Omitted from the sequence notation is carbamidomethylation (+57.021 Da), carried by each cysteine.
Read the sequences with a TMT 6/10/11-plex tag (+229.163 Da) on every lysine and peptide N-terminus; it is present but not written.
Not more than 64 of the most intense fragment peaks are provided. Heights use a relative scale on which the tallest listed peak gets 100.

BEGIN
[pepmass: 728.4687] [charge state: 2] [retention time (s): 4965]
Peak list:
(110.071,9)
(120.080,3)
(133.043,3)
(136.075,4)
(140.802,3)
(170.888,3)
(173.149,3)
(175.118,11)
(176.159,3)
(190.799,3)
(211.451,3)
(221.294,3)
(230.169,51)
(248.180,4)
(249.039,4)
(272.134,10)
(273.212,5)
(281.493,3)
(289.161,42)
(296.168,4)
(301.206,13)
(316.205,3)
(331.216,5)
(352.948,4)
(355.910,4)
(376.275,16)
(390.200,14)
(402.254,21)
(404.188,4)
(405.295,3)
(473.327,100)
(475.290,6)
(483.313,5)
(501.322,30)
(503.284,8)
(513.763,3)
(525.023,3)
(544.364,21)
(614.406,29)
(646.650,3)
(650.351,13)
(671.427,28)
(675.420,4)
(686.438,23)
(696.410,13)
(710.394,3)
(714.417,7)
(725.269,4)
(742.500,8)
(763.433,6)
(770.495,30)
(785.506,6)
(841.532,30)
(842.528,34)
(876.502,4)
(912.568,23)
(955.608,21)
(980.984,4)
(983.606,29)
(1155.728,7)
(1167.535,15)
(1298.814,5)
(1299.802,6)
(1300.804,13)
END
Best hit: ATVLGVAAAPK
Certainty: very high
PTMs: only the fixed ones | Calculated mass: 1454.9226 Da | Precursor mass error: +0.1 ppm | Matched intensity: 66% | Bonds covered: 10 of 10 | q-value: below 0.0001 | Source protein: Lysosomal alpha-glucosidase (GAA, A0ABI7Z3L8) | Order not fixed by the main ion series: none
Peak annotations: 230.17 [cleaved tag] | 273.21 [a1] | 301.21 [b1] | 376.28 [y1] | 402.25 [b2] | 473.33 [y2] | 483.31 [b3-H2O] | 501.32 [b3] | 544.36 [y3] | 614.41 [b4] | 671.43 [b5] | 686.44 [y5] | 742.50 [a6] | 770.50 [b6] | 785.51 [y6] | 841.53 [b7] | 842.53 [y7] | 912.57 [b8] | 955.61 [y8] | 983.61 [b9] | 1155.73 [y10]

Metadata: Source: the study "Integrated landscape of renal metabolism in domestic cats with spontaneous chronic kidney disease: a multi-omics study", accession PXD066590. Species: Felis catus. Protease: trypsin. Acquisition instrument: Orbitrap Fusion Lumos.